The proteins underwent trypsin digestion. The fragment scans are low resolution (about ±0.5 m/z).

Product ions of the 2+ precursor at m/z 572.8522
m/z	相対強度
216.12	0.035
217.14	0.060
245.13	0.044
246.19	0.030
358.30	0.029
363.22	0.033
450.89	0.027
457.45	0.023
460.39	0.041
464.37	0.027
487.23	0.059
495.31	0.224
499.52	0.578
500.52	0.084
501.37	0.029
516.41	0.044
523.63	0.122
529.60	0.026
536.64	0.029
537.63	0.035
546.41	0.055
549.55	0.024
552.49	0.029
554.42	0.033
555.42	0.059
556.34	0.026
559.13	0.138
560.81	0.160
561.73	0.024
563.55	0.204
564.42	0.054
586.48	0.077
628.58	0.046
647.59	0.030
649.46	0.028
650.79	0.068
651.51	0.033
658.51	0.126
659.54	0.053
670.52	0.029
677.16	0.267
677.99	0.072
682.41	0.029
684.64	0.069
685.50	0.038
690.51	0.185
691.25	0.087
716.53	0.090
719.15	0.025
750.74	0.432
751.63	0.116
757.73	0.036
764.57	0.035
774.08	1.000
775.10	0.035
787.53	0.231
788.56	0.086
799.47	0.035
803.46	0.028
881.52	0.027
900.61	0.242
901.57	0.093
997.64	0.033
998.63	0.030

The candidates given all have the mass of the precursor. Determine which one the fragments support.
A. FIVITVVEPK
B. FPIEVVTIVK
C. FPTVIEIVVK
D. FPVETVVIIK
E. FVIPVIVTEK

Candidate B, FPIEVVTIVK. Tally of matched b and y ions: 4 for A, 15 for B, 8 for C, 6 for D and 5 for E.

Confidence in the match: high
Explained peaks: 217.14: a2 | 245.13: b2 | 246.19: y2 | 358.30: b3 | 460.39: y4 | 487.23: b4 | 499.52: y9(2+) | 586.48: b5 | 658.51: y6 | 659.54: y6 iso1 | 787.53: y7 | 788.56: y7 iso1 | 881.52: b8-18 | 900.61: y8 | 901.57: y8 iso1 | 997.64: y9 | 998.63: b9